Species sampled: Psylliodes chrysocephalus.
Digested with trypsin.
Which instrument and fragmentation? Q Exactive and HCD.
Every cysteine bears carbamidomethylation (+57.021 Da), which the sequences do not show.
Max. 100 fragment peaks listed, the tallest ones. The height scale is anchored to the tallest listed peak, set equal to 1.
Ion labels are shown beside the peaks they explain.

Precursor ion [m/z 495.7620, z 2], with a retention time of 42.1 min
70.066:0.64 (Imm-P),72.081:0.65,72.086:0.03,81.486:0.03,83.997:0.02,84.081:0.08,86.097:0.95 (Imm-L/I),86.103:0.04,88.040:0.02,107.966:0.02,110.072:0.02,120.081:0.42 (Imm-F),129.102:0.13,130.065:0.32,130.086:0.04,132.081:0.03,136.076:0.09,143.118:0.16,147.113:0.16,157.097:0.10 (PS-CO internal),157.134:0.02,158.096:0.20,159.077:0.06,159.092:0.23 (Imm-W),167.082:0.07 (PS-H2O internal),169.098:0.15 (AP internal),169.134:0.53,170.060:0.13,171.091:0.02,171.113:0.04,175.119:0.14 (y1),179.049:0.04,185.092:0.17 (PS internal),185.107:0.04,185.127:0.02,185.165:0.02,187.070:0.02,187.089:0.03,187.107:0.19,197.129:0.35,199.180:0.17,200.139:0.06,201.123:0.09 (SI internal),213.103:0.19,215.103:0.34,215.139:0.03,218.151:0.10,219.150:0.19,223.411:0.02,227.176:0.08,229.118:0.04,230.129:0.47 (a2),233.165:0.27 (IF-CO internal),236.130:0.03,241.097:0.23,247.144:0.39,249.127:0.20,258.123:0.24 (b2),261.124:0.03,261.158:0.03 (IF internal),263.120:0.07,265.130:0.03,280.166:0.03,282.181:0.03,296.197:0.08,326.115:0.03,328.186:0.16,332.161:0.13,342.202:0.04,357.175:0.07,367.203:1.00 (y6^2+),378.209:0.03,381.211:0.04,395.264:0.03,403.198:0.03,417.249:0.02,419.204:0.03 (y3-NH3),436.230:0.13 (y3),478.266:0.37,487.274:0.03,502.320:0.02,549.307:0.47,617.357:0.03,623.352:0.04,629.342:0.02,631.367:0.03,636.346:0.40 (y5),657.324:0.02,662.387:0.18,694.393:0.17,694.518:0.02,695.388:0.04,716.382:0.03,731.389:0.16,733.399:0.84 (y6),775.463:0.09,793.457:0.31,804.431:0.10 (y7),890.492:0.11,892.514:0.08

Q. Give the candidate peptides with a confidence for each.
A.
1) WAPSIFNR [firm, 99%]

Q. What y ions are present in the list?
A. y1, y3, y5, y6 and y7.